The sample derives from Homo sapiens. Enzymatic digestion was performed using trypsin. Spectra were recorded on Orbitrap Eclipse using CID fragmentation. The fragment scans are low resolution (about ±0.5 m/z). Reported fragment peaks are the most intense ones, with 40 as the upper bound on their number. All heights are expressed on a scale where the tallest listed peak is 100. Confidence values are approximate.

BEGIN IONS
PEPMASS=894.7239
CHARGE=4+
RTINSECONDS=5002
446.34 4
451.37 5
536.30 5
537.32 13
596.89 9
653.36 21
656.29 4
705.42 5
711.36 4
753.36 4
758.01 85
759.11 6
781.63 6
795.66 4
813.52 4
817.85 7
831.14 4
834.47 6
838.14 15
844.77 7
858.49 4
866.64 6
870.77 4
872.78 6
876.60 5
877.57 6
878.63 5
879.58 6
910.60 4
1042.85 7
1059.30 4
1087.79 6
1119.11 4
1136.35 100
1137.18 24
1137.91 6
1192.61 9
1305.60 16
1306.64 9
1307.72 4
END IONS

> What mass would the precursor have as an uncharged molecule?
Applying (m/z − 1.00728) × 4 yields 3574.866 Da.

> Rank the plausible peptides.
(tmtpro)-TMPAEGADDIPGPVTWEPRPENSIFLK(tmtpro)
Reliability: confident

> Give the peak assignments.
[(1136.35, "y17^2+"), (758.01, "y17^3+"), (653.36, "b10^2+"), (1305.60, "b10"), (537.32, "b2"), (1306.64, "b10 isotope"), (596.89, "b9^2+"), (1192.61, "b9"), (834.47, "b5"), (1087.79, "y16^2+"), (705.42, "b4"), (451.37, "y1"), (910.60, "y12^2+"), (711.36, "y3"), (1059.30, "y15^2+")]

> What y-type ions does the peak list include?
y1, y3, y12, y15, y16 and y17.